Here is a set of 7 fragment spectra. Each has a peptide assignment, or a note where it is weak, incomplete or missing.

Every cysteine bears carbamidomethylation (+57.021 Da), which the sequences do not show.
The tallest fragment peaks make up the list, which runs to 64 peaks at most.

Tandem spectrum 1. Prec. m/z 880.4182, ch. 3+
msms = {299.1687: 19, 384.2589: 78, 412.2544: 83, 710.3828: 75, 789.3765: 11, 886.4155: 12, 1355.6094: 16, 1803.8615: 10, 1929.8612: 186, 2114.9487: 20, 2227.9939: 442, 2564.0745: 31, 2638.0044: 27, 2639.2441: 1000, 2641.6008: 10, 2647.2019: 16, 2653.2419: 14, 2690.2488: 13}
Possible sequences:
1) GLAGLP[Oxidation]GQP[Oxidation]GPP[Oxidation]GHP[Oxidation]GPP[Oxidation]GEP[Oxidation]GTDGAAGK (30%)
2) other (70%)
Matched peaks:
  2639.2441 precursor
  2227.9939 y_24
  1929.8612 y_21
  412.2544 b_5
  384.2589 a_5
  710.3828 b_8
  2114.9487 y_23
  299.1687 b_4
  1355.6094 y_15
  789.3765 y_9

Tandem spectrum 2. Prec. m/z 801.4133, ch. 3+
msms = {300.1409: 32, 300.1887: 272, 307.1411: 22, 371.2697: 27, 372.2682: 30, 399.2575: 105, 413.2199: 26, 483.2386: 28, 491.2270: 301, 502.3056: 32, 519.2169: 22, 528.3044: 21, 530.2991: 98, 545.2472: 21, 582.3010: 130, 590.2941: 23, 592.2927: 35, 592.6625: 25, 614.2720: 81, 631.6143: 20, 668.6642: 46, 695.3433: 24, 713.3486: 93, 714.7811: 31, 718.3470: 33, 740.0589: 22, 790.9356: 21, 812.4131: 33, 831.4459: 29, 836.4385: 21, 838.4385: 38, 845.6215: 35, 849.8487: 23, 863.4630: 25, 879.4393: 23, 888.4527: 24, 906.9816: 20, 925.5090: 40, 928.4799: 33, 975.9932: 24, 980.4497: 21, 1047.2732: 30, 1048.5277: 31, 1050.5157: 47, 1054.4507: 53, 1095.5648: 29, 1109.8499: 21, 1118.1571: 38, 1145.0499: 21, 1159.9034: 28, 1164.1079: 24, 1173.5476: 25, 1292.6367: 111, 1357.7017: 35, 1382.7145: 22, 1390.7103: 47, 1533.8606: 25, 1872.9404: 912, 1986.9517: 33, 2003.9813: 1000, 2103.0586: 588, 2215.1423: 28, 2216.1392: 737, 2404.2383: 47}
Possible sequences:
1) SVLVMPTFHVPFTDLQVPSCK (99%)
Mods: only the fixed ones; Matched intensity: 76%; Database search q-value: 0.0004; Protein match: Apolipoprotein B-100 (APOB, P04114); Location: 3742-3762; Peptide ends: one end was not made by the enzyme
Matched peaks:
  2003.9813 y_17
  1872.9404 y_16
  2216.1392 y_19
  2103.0586 y_18
  491.2270 y_4
  300.1887 b_3
  582.3010 internal PTFHV
  399.2575 b_4
  530.2991 b_5
  1390.7103 y_12
  718.3470 y_6
  1986.9517 y_17-NH3
  502.3056 a_5
  1048.5277 b_19++
  831.4459 y_7
  483.2386 internal PTFH
  888.4527 y_15++
  879.4393 y_15-H2O++
  590.2941 y_5
  307.1411 y_2
  906.9816 b_16++

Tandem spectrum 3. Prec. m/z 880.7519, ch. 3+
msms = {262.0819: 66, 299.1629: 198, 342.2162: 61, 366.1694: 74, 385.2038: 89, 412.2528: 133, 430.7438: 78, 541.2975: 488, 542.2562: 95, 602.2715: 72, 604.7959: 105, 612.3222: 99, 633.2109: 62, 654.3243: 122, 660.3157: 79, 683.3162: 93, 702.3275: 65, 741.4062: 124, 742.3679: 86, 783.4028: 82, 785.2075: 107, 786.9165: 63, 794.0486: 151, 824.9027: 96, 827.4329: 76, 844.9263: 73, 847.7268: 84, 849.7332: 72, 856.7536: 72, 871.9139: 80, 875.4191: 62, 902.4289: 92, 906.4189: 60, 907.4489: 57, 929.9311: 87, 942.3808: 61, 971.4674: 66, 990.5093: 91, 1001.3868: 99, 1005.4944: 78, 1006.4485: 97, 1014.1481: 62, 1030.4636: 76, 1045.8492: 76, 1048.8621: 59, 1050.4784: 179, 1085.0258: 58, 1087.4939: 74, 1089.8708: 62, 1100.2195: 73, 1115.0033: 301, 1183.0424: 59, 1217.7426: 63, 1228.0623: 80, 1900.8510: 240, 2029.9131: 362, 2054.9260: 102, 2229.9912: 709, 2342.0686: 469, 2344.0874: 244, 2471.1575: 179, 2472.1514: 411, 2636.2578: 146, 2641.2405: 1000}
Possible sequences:
1) VAQLEAQCQEPCKDTVQIHDITG (90%)
Mods: only the fixed ones; Matched intensity: 25%; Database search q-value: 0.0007; Protein match: Fibrinogen gamma chain (FGG, P02679); Location: 154-176; Peptide ends: one end was not made by the enzyme
Matched peaks:
  541.2975 b_5
  2342.0686 y_20
  1115.0033 y_19++
  1900.8510 y_16
  1050.4784 y_18++
  412.2528 b_4
  1006.4485 y_17-NH3++
  542.2562 y_5
  742.3679 y_13++
  847.7268 y_22+++
  783.4028 y_7

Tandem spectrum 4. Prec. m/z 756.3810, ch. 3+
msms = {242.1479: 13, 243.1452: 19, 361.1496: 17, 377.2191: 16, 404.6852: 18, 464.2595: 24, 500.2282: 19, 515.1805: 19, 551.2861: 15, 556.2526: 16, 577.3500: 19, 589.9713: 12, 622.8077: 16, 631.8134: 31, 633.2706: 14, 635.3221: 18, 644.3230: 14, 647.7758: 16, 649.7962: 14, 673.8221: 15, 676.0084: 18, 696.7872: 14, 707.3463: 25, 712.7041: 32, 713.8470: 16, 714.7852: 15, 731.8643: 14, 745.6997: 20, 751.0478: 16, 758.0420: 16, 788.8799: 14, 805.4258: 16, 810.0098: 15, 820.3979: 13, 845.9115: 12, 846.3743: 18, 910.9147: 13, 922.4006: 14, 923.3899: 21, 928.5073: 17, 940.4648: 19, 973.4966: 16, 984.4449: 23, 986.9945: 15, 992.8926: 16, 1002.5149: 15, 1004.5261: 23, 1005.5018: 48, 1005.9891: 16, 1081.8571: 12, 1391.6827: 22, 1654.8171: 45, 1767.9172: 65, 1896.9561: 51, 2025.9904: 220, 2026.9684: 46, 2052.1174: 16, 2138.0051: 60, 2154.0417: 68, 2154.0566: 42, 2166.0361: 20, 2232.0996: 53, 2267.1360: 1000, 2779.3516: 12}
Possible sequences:
1) LQEEIQLKEEAENNLAAFR with a sodium ion in place of a proton (+21.982 Da); the site is not settled (90%)
Protein match: Desmin (DES, P17661); Location: 194-212
Matched peaks:
  2267.1360 precursor
  2025.9904 y_17
  2154.0417 y_18
  1767.9172 y_15
  1896.9561 y_16
  1005.5018 y_9
  1654.8171 y_14
  631.8134 b_10++
  707.3463 y_12++
  464.2595 y_4
  500.2282 b_4
  940.4648 y_16-NH3++
  577.3500 y_5
  805.4258 y_7
  973.4966 b_17++
  622.8077 b_10-H2O++
  788.8799 b_13++
  731.8643 b_12++
  242.1479 b_2
  845.9115 b_14++

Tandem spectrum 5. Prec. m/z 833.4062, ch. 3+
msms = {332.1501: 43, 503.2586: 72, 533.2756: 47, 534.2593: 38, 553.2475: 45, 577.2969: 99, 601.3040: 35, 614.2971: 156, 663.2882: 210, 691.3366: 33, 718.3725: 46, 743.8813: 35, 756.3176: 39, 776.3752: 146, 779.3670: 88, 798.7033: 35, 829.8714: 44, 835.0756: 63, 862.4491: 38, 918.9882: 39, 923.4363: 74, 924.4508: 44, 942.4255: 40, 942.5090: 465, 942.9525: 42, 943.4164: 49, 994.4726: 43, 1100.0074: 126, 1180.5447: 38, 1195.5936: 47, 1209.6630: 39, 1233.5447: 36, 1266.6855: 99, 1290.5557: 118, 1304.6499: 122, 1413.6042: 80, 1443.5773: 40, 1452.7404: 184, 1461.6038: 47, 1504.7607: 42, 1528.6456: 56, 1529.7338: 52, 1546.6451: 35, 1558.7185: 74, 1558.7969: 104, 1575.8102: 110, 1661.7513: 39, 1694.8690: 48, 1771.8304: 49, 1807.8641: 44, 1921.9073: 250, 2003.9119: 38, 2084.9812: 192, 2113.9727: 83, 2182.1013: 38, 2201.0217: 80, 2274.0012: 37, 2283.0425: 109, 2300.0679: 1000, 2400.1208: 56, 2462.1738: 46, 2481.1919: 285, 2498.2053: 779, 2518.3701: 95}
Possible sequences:
1) VVTNYNSAHDQN[Deamidated]SNLLIEYFR (50%)
2) VVTNYNSAHDQ[Deamidated]NSNLLIEYFR (15%)
3) VVTNYNSAHDQNSN[Deamidated]LLIEYFR (10%)
4) other (25%)
The fragments leave the site open.
Matched peaks (first sequence):
  2300.0679 y_19
  2498.2053 precursor
  1921.9073 y_16
  2084.9812 y_17
  614.2971 y_4
  1100.0074 y_18++
  2283.0425 y_19-NH3
  577.2969 b_5
  1413.6042 b_13-H2O
  1528.6456 b_14-NH3
  1771.8304 b_16
  1807.8641 y_15
  829.8714 b_15++
  942.9525 b_17++
  691.3366 b_6

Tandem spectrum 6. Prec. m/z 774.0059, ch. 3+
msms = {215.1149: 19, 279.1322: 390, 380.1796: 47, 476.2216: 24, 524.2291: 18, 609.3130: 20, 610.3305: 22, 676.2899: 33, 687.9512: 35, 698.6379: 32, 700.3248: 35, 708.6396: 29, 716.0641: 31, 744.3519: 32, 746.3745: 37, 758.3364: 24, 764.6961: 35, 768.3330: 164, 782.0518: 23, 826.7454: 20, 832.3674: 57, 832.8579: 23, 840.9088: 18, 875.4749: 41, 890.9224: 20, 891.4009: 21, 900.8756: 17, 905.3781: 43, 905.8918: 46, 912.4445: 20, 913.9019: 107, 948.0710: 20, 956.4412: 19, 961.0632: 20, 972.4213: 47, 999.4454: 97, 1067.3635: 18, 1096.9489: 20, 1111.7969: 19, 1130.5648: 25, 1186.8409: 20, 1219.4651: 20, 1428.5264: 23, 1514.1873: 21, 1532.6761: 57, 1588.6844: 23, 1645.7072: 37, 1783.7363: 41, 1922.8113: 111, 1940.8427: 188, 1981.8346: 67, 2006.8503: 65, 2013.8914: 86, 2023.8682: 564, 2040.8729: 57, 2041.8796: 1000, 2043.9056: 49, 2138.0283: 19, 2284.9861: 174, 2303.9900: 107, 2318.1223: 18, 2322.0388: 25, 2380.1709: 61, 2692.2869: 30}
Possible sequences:
1) QIHMVHKPDDDTDMYNTPY (90%)
Mods: none; Matched intensity: 66%; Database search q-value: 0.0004; Protein match: Sorbin and SH3 domain-containing protein 2 (SORBS2, O94875); Location: 104-122; Peptide ends: one end was not made by the enzyme
Matched peaks:
  2041.8796 b_17
  2023.8682 b_17-H2O
  279.1322 y_2
  1940.8427 b_16
  768.3330 precursor-NH3+++
  1922.8113 b_16-H2O
  913.9019 b_15++
  2013.8914 a_17
  1532.6761 b_13
  832.3674 b_14++
  380.1796 y_3
  905.8918 y_15++
  905.3781 b_15-NH3++
  1645.7072 b_14-H2O
  746.3745 b_6
  700.3248 b_12-H2O++
  476.2216 y_4-H2O
  758.3364 b_13-NH3++
  1428.5264 y_12-H2O
  609.3130 b_5

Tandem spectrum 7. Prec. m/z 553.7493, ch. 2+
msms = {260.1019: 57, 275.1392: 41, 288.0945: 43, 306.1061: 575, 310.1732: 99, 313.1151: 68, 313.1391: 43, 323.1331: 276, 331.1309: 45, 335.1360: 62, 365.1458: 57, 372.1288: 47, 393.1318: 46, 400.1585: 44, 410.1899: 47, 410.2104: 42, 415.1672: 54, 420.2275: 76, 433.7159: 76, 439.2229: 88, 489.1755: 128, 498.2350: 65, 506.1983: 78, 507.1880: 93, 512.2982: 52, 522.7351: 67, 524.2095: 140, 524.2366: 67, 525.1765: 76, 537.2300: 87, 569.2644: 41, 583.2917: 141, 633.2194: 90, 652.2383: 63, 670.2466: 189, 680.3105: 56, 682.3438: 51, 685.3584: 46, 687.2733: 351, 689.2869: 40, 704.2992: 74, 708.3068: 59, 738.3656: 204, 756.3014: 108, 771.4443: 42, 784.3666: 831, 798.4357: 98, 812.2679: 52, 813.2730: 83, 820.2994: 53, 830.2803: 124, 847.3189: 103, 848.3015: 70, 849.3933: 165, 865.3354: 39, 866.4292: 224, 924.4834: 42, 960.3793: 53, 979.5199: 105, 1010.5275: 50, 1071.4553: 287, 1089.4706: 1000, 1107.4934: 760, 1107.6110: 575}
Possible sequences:
1) NPE[Dehydrated]SNYCLK (85%)
2) other (15%)
Mods: dehydration on E3; Matched intensity: 35%; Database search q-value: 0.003
Matched peaks:
  784.3666 y_6
  306.1061 b_3-NH3
  687.2733 b_6
  323.1331 b_3
  670.2466 b_6-NH3
  583.2917 y_4
  524.2095 b_5
  830.2803 b_7-NH3
  507.1880 b_5-NH3
  506.1983 b_5-H2O
  420.2275 y_3
  525.1765 internal SNYC
  313.1151 internal E[Dehydrated]SN
  365.1458 internal SNY
  680.3105 y_5-NH3
  960.3793 b_8

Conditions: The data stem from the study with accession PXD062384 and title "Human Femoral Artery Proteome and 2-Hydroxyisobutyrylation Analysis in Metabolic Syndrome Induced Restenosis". Taxonomy: Homo sapiens. The enzyme used for digestion was trypsin. Data acquired on timsTOF Pro. Charge deconvolution was applied to those fragments whose charge was readable.